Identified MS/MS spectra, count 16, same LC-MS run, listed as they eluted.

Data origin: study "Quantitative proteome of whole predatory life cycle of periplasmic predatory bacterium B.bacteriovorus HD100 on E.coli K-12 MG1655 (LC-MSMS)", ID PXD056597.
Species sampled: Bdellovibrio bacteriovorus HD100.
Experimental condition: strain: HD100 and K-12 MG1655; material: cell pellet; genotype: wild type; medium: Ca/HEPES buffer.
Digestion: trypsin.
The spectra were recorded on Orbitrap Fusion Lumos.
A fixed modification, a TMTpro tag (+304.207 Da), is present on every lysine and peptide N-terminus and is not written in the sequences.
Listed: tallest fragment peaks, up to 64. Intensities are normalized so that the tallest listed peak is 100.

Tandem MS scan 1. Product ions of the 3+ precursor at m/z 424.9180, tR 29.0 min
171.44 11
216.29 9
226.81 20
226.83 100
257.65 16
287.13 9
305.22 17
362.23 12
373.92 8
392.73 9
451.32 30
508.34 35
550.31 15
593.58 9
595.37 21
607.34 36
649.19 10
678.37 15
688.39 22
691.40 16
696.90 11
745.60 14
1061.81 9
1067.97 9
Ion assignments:
451.32	y1 +K
508.34	y2 +G
595.37	y3 +S
362.23	b1 +G
550.31	b3 +ST
607.34	b4 +G
678.37	b5 +A
305.22	intact tag
Candidate: GSTGASGK
Confidence in the match: high
Modifications: only the fixed ones | Error: -0.7 ppm | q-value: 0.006

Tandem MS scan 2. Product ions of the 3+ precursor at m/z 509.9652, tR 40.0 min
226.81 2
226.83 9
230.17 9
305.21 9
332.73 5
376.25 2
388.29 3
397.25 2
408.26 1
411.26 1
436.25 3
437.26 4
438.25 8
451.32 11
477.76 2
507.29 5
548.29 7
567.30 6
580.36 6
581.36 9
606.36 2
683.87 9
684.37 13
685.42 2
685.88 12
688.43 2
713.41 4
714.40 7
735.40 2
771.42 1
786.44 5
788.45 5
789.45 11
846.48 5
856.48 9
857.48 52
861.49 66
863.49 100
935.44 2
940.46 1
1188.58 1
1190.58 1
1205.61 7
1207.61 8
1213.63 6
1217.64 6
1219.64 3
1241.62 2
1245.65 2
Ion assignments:
451.32	y1 +K
332.73	y3++ +GR
397.25	y4++ +E
376.25	b1 +A
507.29	b2 +M
606.36	b3 +V
735.40	b4 +E
305.21	intact tag
Candidate: AMVEEGRK
Confidence in the match: fairly high
Modifications: only the fixed ones | Error: +0.1 ppm | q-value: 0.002

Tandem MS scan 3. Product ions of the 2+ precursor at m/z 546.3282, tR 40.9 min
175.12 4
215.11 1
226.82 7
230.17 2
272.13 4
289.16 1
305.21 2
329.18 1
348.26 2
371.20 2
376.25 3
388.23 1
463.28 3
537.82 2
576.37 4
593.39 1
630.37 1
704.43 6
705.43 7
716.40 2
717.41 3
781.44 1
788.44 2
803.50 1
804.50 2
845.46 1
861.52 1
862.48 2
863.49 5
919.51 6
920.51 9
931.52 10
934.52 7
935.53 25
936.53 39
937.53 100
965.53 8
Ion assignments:
175.12	y1 +R
289.16	y3 +GG
388.23	y4 +V
716.40	y7 +SLQ
376.25	b1 +A
463.28	b2 +S
576.37	b3 +L
704.43	b4 +Q
803.50	b5 +V
215.11	y2-NH3
272.13	y3-NH3
371.20	y4-NH3
348.26	a1
305.21	intact tag
Candidate: ASLQVGGR
Confidence in the match: fairly high
Modifications: only the fixed ones | Error: -0.1 ppm | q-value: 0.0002

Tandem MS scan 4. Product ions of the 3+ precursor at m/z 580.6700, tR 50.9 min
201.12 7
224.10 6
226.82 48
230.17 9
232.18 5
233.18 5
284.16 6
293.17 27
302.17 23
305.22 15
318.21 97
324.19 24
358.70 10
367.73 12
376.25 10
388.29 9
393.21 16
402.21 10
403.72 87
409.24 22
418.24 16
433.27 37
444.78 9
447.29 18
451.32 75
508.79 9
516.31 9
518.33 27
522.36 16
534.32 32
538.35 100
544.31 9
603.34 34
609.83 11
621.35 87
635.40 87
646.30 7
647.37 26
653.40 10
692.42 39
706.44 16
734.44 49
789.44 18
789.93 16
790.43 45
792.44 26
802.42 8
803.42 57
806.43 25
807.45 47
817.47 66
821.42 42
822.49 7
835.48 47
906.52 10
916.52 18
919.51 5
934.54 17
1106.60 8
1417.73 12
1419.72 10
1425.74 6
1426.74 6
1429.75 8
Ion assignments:
451.32	y1 +K
522.36	y2 +A
653.40	y3 +M
806.43	b4
403.72	b4++
919.51	b5 +I
508.79	b6++ +P
544.31	b7++ +A
609.83	b8++ +M
305.22	intact tag
Candidate: TREDIPAMAK
Confidence in the match: fairly high
Modifications: only the fixed ones | Error: -0.9 ppm | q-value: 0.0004

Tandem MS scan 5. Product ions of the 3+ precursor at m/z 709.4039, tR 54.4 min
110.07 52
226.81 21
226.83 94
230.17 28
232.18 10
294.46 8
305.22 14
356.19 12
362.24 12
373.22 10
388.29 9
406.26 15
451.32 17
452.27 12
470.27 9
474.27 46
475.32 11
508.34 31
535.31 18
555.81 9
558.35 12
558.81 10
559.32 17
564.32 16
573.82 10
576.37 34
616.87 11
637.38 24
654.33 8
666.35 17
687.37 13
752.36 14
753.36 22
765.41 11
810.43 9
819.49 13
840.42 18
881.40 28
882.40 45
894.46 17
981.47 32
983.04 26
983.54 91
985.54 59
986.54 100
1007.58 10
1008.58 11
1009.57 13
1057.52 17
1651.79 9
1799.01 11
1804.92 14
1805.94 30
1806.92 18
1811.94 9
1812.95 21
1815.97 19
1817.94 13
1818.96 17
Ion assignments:
451.32	y1 +K
508.34	y2 +G
637.38	y3 +E
616.87	y5++ +YK
406.26	b1 +T
535.31	b2 +E
666.35	b3 +M
765.41	b4 +V
894.46	b5 +E
1057.52	b6 +Y
305.22	intact tag
Candidate: TEMVEYKEGK
Confidence in the match: fairly high
Modifications: only the fixed ones | Error: -0.6 ppm | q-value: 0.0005

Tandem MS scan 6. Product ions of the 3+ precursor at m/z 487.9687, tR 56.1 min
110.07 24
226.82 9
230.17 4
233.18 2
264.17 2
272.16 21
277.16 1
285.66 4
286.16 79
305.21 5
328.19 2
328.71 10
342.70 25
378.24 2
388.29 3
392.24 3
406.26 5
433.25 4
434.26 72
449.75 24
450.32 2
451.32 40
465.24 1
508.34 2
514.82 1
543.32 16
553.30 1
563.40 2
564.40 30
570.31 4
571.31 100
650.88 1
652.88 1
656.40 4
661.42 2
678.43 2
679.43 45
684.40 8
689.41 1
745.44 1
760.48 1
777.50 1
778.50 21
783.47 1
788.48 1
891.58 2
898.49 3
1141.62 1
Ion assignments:
451.32	y1 +K
564.40	y2 +L
679.43	y3 +D
778.50	y4 +V
891.58	y5 +L
514.82	y6++ +H
434.26	b1 +E
571.31	b2 +H
286.16	b2++
684.40	b3 +L
342.70	b3++
783.47	b4 +V
392.24	b4++
898.49	b5 +D
449.75	b5++
661.42	y3-H2O
760.48	y4-H2O
553.30	b2-H2O
277.16	b2-H2O++
406.26	a1
543.32	a2
656.40	a3
328.19	internal LVD
465.24	internal HLVD
110.07	H immonium
305.21	intact tag
Candidate: EHLVDLK
Confidence in the match: high
Modifications: only the fixed ones | Error: -0.4 ppm | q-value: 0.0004

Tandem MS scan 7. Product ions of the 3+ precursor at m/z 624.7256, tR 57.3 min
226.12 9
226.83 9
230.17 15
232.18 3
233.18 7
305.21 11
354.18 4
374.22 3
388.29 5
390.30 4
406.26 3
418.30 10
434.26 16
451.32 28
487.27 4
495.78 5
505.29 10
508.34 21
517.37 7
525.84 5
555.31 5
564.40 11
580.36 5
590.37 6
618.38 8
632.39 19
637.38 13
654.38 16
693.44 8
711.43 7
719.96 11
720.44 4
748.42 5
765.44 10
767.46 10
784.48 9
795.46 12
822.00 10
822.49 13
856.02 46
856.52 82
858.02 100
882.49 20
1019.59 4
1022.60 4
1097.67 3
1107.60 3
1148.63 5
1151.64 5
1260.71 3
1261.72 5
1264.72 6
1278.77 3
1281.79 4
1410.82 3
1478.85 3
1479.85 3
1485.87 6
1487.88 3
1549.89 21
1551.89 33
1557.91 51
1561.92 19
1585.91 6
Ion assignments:
451.32	y1 +K
564.40	y2 +I
693.44	y3 +E
822.49	y4 +E
719.96	y7++ +ALK
434.26	b1 +E
505.29	b2 +A
618.38	b3 +L
525.84	b4++ +K
590.37	b5++ +E
711.43	b7++ +EI
406.26	a1
305.21	intact tag
Candidate: EALKEEIK
Confidence in the match: high
Modifications: only the fixed ones | Error: +0.0 ppm | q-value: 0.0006

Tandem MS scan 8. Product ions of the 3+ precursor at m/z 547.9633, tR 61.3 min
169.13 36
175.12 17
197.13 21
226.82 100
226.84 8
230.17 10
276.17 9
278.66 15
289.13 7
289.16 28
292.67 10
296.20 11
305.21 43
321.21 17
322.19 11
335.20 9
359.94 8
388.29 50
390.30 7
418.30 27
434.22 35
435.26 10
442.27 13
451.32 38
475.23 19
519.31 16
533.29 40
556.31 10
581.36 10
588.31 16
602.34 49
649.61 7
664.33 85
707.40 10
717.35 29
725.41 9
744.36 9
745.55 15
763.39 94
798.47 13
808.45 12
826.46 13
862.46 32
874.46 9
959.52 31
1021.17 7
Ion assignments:
175.12	y1 +R
289.16	y2 +N
475.23	y4 +AD
588.31	y5 +L
717.35	y6 +E
418.30	b1 +L
581.36	b2 +Y
725.41	b4 +GS
826.46	b5 +T
707.40	b4-H2O
808.45	b5-H2O
390.30	a1
798.47	a5
305.21	intact tag
Candidate: LYGSTVELADNR
Confidence in the match: high
Modifications: only the fixed ones | Error: -0.8 ppm | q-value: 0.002

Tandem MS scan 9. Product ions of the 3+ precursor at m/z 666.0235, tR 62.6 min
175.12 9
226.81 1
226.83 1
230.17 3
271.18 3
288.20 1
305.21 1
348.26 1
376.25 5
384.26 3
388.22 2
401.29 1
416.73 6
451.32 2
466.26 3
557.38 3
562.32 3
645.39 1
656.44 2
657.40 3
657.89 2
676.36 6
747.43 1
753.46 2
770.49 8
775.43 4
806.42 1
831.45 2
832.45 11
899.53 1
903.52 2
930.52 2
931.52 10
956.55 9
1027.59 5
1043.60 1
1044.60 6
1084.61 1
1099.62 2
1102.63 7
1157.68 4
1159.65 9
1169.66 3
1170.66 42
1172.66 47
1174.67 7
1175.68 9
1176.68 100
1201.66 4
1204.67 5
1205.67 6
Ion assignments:
451.32	y1 +K
1027.59	y7
806.42	b5
305.21	intact tag
Candidate: VEADSYSGSMTLK
Confidence in the match: fairly high
Modifications: only the fixed ones | Error: +0.3 ppm | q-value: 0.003
Likely interfering peptide: AGENVGVLLR/2 at m/z 666.40, with y1 175.12, y2 288.20, y3 401.29, y5 557.38, b3 562.32, y6 656.44, b4 676.36, y7 770.49, b5 775.43, b6 832.45, y8 899.53, b7 931.52, y9 956.55, b8 1044.60, b9 1157.68

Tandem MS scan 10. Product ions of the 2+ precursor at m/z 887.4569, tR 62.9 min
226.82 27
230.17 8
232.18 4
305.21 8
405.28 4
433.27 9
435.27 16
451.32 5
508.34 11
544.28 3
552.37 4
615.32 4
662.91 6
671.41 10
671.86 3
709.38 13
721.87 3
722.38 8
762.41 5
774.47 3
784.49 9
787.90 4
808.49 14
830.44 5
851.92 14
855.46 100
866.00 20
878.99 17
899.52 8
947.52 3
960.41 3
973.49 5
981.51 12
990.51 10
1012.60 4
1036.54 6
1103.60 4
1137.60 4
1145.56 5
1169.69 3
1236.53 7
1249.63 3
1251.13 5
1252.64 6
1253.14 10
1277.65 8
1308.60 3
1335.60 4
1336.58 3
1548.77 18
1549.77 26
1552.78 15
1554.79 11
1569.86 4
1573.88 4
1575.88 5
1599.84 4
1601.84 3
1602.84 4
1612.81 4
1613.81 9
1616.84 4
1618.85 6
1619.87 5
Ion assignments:
435.27	y3 +LFR
1036.54	y9
1137.60	y10 +T
433.27	b1 +Q
1277.65	y12-CH4SO
1103.60	b8-CH4SO
405.28	a1
855.46	p-CH4SO++
305.21	intact tag
Candidate: QGM(+15.99)TQISTGDLFR
Confidence in the match: fairly high
Modifications: oxidation on M3 | Error: -3.3 ppm | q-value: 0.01

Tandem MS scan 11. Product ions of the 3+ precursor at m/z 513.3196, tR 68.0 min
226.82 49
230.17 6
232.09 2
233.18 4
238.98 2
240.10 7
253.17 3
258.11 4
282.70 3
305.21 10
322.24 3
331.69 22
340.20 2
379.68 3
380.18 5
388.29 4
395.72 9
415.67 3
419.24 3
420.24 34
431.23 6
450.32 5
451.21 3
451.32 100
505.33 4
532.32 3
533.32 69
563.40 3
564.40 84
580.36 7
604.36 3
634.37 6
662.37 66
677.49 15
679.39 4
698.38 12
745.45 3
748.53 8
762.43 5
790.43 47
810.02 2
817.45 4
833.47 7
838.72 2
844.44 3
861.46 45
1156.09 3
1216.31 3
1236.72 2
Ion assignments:
451.32	y1 +K
564.40	y2 +I
282.70	y2++
677.49	y3 +I
748.53	y4 +A
420.24	b1 +D
533.32	b2 +I
662.37	b3 +E
790.43	b4 +Q
861.46	b5 +A
844.44	b5-NH3
505.33	a2
634.37	a3
762.43	a4
833.47	a5
240.10	internal EQ-H2O
258.11	internal EQ
305.21	intact tag
Candidate: DIEQAIIK
Confidence in the match: high
Modifications: only the fixed ones | Error: -0.2 ppm | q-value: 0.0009

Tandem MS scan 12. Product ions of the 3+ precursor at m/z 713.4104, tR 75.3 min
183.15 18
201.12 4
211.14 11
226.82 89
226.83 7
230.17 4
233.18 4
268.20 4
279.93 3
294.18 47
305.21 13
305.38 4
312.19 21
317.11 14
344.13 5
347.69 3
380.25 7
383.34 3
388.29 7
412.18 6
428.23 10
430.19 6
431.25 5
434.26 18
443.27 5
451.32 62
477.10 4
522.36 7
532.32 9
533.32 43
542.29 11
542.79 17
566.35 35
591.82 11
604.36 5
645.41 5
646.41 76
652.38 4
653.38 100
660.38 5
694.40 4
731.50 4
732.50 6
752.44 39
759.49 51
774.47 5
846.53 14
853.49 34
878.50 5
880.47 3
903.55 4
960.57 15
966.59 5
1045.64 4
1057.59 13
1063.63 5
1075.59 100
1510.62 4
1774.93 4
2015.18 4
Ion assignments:
451.32	y1 +K
566.35	y2 +D
653.38	y3 +S
752.44	y4 +V
853.49	y5 +T
1063.63	y7 +PL
532.32	y7++
434.26	b1 +E
533.32	b2 +V
646.41	b3 +I
759.49	b4 +L
846.53	b5 +S
903.55	b6 +G
960.57	b7 +G
1075.59	b8 +D
1057.59	b8-H2O
183.15	internal PL-CO
201.12	internal LS
211.14	internal PL
294.18	internal PLT-H2O
312.19	internal PLT
317.11	internal SGGD
305.21	intact tag
Candidate: EVILSGGDPLTVSDK
Confidence in the match: high
Modifications: only the fixed ones | Error: -1.6 ppm | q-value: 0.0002

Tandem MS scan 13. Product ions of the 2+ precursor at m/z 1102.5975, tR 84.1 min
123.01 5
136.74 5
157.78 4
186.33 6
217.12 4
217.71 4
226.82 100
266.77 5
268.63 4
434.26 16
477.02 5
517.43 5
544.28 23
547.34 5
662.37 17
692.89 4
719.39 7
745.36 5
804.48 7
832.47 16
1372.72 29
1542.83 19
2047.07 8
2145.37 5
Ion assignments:
544.28	y5
1372.72	y12
1542.83	y14 +GL
434.26	b1 +E
547.34	b2 +I
662.37	b3 +D
719.39	b4 +G
832.47	b5 +L
804.48	a5
Candidate: EIDGLPIYNVIEPGSQR
Confidence in the match: fairly high
Modifications: only the fixed ones | Error: -0.2 ppm | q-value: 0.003

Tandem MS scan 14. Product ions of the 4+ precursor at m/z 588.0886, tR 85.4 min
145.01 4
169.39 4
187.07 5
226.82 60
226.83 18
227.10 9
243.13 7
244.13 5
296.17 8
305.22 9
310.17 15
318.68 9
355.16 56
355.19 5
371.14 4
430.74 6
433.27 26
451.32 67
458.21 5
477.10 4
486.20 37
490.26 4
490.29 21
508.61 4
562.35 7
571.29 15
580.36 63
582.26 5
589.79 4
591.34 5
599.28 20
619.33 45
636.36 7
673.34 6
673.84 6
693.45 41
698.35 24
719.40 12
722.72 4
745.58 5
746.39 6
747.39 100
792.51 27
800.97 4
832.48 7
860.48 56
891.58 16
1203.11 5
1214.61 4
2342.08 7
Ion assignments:
451.32	y1 +K
580.36	y2 +E
693.45	y3 +L
792.51	y4 +V
891.58	y5 +V
433.27	b1 +Q
490.29	b2 +G
619.33	b3 +E
747.39	b4 +Q
860.48	b5 +I
562.35	y2-H2O
591.34	a3
719.40	a4
832.48	a5
187.07	internal GE
227.10	internal PE
243.13	internal LE
355.16	internal PEQ
486.20	internal PEQM
599.28	internal PEQMI
698.35	internal PEQMIV
305.22	intact tag
Candidate: QGEQIPEQMIVVLEK
Confidence in the match: high
Modifications: only the fixed ones | Error: -0.8 ppm | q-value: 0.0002

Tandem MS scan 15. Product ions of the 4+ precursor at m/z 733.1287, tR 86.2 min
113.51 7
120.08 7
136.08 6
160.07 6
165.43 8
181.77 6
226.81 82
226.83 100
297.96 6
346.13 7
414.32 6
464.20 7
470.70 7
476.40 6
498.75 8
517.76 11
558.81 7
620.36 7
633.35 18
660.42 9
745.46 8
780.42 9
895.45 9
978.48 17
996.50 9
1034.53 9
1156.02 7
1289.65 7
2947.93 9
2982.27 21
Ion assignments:
558.81	y7++
633.35	b3 +AQE
780.42	b4 +F
895.45	b5 +D
996.50	b6 +T
978.48	b6-H2O
120.08	F immonium
Candidate: AQEFDTILSDIEM(+15.99)PHM(+15.99)NGLK
Confidence in the match: fairly high
Modifications: oxidation on M13 and oxidation on M16 | Error: -0.0 ppm | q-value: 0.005

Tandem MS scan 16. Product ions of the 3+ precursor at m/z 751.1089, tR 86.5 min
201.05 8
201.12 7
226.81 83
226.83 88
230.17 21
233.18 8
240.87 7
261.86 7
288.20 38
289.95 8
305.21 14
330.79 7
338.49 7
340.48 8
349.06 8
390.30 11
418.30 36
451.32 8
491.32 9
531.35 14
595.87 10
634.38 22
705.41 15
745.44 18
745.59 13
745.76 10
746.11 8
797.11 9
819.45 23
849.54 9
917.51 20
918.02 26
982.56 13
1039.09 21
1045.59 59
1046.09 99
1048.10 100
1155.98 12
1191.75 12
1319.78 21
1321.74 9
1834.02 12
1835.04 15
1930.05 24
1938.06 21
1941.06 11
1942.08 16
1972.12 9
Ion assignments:
288.20	y2 +IR
849.54	y4 +KE
531.35	y6++ +VI
595.87	y7++ +E
1319.78	y8 +E
1834.02	y13
917.51	y13++
418.30	b1 +I
634.38	b3 +SE
705.41	b4 +A
819.45	b5 +N
982.56	b12++
390.30	a1
745.44	p-NH3+++
305.21	intact tag
918.02	y13++ isotope
Candidate: ISEANIEEVIKEIR
Confidence in the match: high
Modifications: only the fixed ones | Error: -1.4 ppm | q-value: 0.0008